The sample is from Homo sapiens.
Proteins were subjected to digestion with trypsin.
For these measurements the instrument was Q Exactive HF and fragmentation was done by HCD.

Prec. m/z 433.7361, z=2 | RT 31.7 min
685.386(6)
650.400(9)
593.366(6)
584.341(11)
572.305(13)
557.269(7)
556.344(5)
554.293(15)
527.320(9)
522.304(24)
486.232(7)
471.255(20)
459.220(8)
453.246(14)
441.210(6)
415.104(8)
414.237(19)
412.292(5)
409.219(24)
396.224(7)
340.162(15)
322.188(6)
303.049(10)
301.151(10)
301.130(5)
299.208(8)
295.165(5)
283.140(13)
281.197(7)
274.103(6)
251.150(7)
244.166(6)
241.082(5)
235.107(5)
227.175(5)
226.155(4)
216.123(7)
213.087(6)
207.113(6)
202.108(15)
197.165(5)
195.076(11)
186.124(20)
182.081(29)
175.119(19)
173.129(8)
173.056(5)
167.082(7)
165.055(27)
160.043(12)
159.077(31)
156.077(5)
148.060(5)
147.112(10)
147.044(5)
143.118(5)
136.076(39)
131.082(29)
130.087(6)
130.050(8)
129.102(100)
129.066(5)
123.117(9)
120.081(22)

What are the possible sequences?
TGDGKILY [95%]

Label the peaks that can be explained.
131.08: a2, 136.08: immonium Y, 159.08: b2, 182.08: y1, 274.10: b3, 295.17: y2, 299.21: int GKI, 301.15: int DGK, 412.29: int GKIL, 414.24: int DGKI, 441.21: b5-H2O, 459.22: b5, 554.29: b6-H2O, 572.31: b6, 593.37: y5, 685.39: b7

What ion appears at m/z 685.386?
The annotation at m/z 685.386 is b7, which stands for the first 7 residues (TGDGKIL), charge 1+.